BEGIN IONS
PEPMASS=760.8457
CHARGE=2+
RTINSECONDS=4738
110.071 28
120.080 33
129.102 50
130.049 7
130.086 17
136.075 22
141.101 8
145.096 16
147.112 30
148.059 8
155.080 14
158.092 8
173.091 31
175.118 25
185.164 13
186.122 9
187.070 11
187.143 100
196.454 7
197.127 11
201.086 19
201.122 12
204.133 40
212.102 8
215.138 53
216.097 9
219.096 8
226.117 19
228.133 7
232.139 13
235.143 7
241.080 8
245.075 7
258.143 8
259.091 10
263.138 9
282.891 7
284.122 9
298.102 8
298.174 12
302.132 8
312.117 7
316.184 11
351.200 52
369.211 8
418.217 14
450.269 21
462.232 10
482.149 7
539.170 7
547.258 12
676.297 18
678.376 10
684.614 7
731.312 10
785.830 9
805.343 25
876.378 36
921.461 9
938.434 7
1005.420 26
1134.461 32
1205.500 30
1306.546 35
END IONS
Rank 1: TLTAEEAEEEWGR
Reliability: 99%
Chemical formula: C64H97N17O26 | Theoretical neutral mass: 1519.6791 Da | Mass error: -1.5 ppm | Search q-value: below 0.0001 | Protein match: Transcription initiation factor IIF subunit alpha (GTF2F1, A0A671UYA9) | Stretches of unproven order: T1-L2
Annotation: a2 at 187.143, b2 at 215.138, y7 at 876.378, y11 at 1306.546, y9 at 1134.461, internal TA at 173.091, y10 at 1205.500, y8 at 1005.420, y1 at 175.118, y6 at 805.343, internal AE at 201.086, y5 at 676.297, internal TA-CO at 145.096, internal TA-H2O at 155.080, y3 at 418.217, y2 at 232.139, b3-H2O at 298.174, y4 at 547.258, b2-H2O at 197.127, b3 at 316.184, internal EE at 259.091, internal TAE-H2O at 284.122, internal TAE at 302.132, b4-H2O at 369.211, internal EE-H2O at 241.080, y1-NH3 at 158.092

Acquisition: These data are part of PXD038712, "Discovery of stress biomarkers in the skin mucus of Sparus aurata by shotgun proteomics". Material from Sparus aurata was analysed. Recorded for this sample: material: skin mucus; treatment: repeated net-handling. Digested with trypsin. Measurements were performed with Q Exactive as the instrument.